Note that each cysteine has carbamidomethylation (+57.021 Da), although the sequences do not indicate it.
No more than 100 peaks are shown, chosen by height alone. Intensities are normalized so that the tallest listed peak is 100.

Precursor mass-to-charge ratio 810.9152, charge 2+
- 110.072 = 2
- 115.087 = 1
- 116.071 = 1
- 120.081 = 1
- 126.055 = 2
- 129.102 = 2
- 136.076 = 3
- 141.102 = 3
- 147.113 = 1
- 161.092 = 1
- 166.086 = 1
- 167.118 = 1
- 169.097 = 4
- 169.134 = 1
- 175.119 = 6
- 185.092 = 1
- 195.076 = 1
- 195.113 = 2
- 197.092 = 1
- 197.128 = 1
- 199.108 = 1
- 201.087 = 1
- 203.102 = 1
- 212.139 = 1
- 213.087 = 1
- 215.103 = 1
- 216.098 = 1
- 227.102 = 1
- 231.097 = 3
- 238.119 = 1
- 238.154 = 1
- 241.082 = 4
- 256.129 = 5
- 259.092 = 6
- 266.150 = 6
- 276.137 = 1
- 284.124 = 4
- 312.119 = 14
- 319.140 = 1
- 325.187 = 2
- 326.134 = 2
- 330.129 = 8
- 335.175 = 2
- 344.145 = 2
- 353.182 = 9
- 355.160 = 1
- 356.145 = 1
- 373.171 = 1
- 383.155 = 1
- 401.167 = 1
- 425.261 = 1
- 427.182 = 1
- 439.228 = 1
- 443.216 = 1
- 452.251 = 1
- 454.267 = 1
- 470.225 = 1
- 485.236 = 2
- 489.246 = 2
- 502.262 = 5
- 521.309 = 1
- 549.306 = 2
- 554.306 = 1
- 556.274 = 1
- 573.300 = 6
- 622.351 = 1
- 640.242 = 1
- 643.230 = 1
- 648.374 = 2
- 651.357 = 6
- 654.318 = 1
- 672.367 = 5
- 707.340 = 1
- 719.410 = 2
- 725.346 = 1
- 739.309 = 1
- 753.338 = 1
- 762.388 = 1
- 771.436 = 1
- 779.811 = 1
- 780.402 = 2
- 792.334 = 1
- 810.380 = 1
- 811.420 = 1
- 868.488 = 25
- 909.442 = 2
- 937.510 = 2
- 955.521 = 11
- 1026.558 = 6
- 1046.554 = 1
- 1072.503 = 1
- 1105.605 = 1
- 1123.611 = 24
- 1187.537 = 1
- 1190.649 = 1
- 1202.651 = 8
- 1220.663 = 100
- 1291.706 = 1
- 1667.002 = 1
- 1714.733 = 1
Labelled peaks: 141.102 is int AP-CO | 167.118 is int PP-CO | 169.097 is int AP | 169.134 is int PV-CO | 175.119 is y1 | 185.092 is int SP | 195.113 is int PP | 197.128 is int PV | 199.108 is int PT | 201.087 is int EA | 231.097 is a2 | 238.119 is int PAS-H2O | 241.082 is b2-H2O | 256.129 is int PAS | 259.092 is b2 | 266.150 is int APP | 312.119 is b3-H2O | 330.129 is b3 | 353.182 is int PPAS | 373.171 is a4 | 383.155 is b4-H2O | 401.167 is b4 | 452.251 is int PASPV | 485.236 is y4-NH3 | 502.262 is y4 | 549.306 is int PPASPV | 556.274 is y5-NH3 | 573.300 is y5 | 672.367 is y6 | 725.346 is a8 | 753.338 is b8 | 771.436 is y7 | 868.488 is y8 | 937.510 is y9-H2O | 955.521 is y9 | 1026.558 is y10 | 1105.605 is y11-H2O | 1123.611 is y11 | 1202.651 is y12-H2O | 1220.663 is y12 | 1291.706 is y13
Possible identities:
* EEAAPPASPVVAPTER (0.99)
Modified residues: none; Formula: C70H113N19O25; Precursor mass error: +0.2 ppm; Matched intensity: 80%; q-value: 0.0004; Precursor neutral mass: 1619.816 Da; Stretches of unproven order: P13-E15

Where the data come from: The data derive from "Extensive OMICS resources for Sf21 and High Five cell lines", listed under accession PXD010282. Organisms in this study: Spodoptera frugiperda and Trichoplusia ni. Experimental condition: strain: Sf21; material: cells; extract: tryptic peptides, high pH reversed-phase prefractionated; method: MaxQuant Andromeda peak list, HCD FTMS. The digesting enzyme was trypsin. Fragment peaks have been charge-reduced to 1+ wherever their charge could be determined.